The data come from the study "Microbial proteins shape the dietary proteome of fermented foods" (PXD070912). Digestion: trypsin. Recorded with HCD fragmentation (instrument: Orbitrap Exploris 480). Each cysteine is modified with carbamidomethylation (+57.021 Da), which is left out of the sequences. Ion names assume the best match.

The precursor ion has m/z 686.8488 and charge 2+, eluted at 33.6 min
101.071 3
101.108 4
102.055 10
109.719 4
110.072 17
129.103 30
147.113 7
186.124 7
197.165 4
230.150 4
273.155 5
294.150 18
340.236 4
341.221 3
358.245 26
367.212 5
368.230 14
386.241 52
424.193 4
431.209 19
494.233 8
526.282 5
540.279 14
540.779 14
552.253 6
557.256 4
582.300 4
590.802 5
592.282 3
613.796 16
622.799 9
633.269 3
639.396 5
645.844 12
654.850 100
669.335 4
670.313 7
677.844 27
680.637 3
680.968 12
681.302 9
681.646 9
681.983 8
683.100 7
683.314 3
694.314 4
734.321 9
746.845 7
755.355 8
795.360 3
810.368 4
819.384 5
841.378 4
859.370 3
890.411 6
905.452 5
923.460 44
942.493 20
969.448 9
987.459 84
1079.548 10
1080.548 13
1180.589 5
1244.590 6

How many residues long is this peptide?
The peptide is 13 residues long.

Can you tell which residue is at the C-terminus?
Lysine, written K.

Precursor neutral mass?
1371.683 Da, where the mass equals 2 times (m/z − 1.00728).

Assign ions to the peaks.
654.85: p-CH4SO++
987.46: y9
386.24: b4
923.46: y9-CH4SO
129.10: y1-H2O
677.84: p-H2O++
358.25: a4
942.49: b10
431.21: y3
294.15: y2
110.07: Imm-H
613.80: b12++
368.23: b4-H2O
540.78: b11++ iso1
540.28: b11++
1080.55: b11 iso1
1079.55: b11
622.80: y12++
734.32: y6
969.45: y9-H2O
494.23: y9++
670.31: y6-CH4SO
147.11: y1
186.12: b2
1244.59: y12
890.41: y8
367.21: y3-CH4SO
590.80: y12-CH4SO++
273.16: b3
230.15: y2-CH4SO
101.11: a1
557.26: PGVTSD internal
633.27: y5

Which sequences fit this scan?
KGSIPGVTSDHM(+15.99)K
Reliability: 99%

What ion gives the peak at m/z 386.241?
At m/z 386.241 the ion is b4, which denotes the first 4 residues (KGSI), charge 1+.

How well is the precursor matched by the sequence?
The calculated m/z comes out at 686.8481, for an error of +1.0 ppm.